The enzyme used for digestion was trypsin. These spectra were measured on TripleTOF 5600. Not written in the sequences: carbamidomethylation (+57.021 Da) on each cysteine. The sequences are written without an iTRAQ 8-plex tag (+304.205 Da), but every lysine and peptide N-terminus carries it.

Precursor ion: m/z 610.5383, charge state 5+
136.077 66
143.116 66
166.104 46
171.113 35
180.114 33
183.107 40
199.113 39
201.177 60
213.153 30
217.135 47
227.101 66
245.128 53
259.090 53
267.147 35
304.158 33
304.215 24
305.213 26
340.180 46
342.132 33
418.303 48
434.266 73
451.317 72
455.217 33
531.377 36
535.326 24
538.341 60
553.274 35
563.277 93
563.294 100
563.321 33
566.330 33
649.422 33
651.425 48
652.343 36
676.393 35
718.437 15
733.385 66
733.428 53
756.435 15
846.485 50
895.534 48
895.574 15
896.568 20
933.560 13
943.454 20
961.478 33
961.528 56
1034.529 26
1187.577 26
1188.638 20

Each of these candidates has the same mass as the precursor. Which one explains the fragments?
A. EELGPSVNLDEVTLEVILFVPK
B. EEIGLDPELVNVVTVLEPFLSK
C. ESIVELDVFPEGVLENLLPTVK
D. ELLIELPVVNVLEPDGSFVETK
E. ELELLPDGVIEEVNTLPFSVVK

EEIGLDPELVNVVTVLEPFLSK (B).

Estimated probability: 0.99
Annotation:
305.213 tag ion
340.180 internal PEL
342.132 internal DPE
434.266 b1+
451.317 y1+
455.217 internal LDPE
538.341 y2+
563.294 b2+
651.425 y3+
676.393 b3+
733.385 b4+
846.485 b5+
895.574 y5+
961.528 b6+
1187.577 b8+